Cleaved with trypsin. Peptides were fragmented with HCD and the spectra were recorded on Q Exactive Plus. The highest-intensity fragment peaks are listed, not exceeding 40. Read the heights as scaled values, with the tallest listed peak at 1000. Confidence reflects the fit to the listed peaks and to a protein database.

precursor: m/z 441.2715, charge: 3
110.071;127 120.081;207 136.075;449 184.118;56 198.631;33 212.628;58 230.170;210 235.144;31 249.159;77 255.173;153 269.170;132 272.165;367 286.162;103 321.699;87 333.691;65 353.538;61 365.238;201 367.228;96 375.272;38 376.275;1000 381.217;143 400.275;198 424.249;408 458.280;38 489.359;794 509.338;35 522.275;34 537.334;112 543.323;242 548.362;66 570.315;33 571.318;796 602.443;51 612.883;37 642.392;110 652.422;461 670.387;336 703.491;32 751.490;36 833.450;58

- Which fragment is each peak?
  110.071 -> imm. H; 120.081 -> imm. F; 136.075 -> imm. Y; 184.118 -> b1++; 212.628 -> b2++; 230.170 -> whole tag; 286.162 -> b3++; 367.228 -> b1+; 376.275 -> y1+; 424.249 -> b2+; 489.359 -> y2+; 543.323 -> a3+; 571.318 -> b3+; 642.392 -> a4+; 652.422 -> y3+; 670.387 -> b4+; 751.490 -> y4+; 833.450 -> b5+

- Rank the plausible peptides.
  - (tmt)-HGFVYIK(tmt) | 99%

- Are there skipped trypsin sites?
  None present.